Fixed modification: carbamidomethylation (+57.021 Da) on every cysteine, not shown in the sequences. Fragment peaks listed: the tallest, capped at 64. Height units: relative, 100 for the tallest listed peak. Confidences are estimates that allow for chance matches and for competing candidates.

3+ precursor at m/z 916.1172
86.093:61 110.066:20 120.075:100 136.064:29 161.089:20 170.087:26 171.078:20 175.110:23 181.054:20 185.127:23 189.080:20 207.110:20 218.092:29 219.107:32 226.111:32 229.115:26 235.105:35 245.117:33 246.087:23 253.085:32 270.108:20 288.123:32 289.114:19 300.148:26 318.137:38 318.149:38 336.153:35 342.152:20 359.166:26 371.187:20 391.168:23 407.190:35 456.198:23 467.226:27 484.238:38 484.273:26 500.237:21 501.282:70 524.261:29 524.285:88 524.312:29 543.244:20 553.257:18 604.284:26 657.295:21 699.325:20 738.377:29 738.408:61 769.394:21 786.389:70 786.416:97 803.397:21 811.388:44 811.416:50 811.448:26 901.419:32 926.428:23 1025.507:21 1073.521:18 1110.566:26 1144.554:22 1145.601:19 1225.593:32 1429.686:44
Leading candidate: TSFALLDAFVDHGFDAIDTADVYSR (prob. 90%)
Mods: none; Formula: C124H180N30O41; Residues whose order the peaks leave open: T1-F3, L5-H12, G13-F14, D15-I17, T19-D21, V22-R25
Explained peaks: {"524.285": "y4", "811.388": "y7", "926.428": "y8", "1225.593": "y11", "1429.686": "y13", "336.153": "b3", "407.190": "b4", "604.284": "y11-H2O^2+", "171.078": "b2-H2O", "318.149": "b3-H2O"}

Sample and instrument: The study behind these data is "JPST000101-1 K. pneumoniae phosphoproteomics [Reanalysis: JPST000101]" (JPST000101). Species of origin: Klebsiella pneumoniae. Sample conditions: extract: phosphopeptide enrichment. The proteins were cleaved with trypsin. These spectra were measured on TripleTOF 5600.